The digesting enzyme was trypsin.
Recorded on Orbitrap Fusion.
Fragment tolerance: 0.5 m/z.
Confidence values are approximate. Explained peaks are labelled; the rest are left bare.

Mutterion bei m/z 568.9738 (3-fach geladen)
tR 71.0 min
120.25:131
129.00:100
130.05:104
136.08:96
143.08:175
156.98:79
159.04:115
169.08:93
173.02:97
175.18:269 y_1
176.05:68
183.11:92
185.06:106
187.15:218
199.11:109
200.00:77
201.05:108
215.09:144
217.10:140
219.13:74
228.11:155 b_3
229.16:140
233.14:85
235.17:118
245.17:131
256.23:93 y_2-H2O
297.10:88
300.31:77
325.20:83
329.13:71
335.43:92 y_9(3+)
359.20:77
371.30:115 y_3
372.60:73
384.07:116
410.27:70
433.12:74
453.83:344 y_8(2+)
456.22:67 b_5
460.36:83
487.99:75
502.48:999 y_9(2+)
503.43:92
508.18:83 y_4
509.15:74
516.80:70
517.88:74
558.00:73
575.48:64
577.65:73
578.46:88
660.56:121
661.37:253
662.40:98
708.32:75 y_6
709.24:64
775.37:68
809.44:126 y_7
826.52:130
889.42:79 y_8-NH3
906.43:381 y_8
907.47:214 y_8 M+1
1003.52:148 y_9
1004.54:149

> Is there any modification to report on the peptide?
None to report.

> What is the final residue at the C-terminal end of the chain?
Arginine, i.e. R.

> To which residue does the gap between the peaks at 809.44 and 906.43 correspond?
Measured gap 96.99 versus residue mass 97.05: a match to proline (P).

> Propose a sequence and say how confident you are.
  GGILDVFPPTAEHPVR	0.99

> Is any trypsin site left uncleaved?
Count: 0.

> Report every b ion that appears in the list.
b3 and b5.

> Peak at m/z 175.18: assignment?
That's y_1 at m/z 175.18, in other words the last residue (R), charge 1+.

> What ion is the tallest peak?
The peak at m/z 502.48 is y_9(2+): the last 9 residues (PPTAEHPVR), charge 2+.